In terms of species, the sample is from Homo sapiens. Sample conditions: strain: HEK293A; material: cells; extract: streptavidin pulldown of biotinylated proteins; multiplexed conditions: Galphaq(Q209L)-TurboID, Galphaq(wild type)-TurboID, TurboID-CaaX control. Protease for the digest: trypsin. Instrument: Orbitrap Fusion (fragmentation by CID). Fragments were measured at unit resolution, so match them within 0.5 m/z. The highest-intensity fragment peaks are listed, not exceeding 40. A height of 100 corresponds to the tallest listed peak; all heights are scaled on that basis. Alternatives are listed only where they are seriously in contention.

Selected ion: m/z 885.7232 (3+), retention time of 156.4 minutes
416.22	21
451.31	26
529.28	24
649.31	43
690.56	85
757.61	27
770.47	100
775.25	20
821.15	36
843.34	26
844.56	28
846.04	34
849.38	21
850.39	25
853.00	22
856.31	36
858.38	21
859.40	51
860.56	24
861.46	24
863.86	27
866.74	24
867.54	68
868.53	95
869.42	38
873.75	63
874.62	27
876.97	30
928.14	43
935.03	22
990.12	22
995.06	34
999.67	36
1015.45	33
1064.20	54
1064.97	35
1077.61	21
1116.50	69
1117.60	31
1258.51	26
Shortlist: {"(+42.01)-MELLEEDLTC(+57.02)PIC(+57.02)C(+57.02)SLFDDPR": "near certain"}
Formula: C111H175N27O40S4
Calculated mass: 2654.1372 Da
Error: +4.0 ppm
Share of listed intensity explained: 44%
Bonds covered: 10 of 20
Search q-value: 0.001
Organism: Homo sapiens
Residues the ladder does not order: M1-L3, D7-L8, P11-C14, S15-L16, D18-R21
Fragment ions: 649.31 (y5), 849.38 (y7), 690.56 (y11 2+), 770.47 (y12 2+), 821.15 (y13 2+), 935.03 (y15 2+), 999.67 (y16 2+), 1064.20 (y17 2+), 416.22 (b3), 529.28 (b4), 1015.45 (b8), 1116.50 (b9), 1077.61 (b17 2+), 1258.51 (b10-H2O), 995.06 (b16-H2O 2+), 1117.60 (b9 isotope)